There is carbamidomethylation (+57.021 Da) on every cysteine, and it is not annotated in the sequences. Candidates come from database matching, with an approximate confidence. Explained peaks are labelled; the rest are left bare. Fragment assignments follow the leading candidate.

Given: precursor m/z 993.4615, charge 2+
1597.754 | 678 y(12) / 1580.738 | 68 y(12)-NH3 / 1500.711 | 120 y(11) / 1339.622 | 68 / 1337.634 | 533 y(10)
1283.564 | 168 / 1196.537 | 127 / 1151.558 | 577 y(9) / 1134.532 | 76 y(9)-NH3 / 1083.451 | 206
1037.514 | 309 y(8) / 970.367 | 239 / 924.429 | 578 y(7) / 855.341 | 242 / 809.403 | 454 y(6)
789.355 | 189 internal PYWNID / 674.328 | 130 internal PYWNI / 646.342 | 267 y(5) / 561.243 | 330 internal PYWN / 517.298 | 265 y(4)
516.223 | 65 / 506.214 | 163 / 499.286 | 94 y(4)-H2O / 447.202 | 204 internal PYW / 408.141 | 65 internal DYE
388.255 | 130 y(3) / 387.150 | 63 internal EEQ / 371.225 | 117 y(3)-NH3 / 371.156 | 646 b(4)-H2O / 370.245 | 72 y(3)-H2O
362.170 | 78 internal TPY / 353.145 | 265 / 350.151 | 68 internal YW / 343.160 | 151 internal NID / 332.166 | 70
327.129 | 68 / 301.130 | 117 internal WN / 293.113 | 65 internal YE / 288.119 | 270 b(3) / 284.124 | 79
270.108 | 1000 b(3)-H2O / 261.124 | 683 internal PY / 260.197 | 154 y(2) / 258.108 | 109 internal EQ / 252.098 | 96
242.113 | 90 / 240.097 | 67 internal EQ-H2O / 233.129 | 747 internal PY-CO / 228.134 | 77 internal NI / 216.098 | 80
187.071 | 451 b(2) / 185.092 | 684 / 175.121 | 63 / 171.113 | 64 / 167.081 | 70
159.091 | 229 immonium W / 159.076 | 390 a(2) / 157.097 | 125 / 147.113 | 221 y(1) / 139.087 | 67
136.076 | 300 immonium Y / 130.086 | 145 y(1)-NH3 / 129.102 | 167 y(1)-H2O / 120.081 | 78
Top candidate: DATTPYWNIDYEEQLK (99%)
PTMs: none
Error: +1.5 ppm
Cleavages seen: 14 of 15
Protein match: tRNA (uracil(54)-C(5))-methyltransferase (SFRICE_004473, A0A2H1UZQ0)
Position in protein: 149-164
Observed mass: 1984.908 Da

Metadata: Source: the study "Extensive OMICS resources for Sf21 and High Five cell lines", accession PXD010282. Species listed for the study: Spodoptera frugiperda and Trichoplusia ni. The sample: strain: Sf21; material: cells; extract: tryptic peptides, high pH reversed-phase prefractionated; method: MaxQuant Andromeda peak list, HCD FTMS. Enzymatic digestion was performed using trypsin. Peaks come from MaxQuant's processed lists, in which most multiply charged fragments are given as 1+.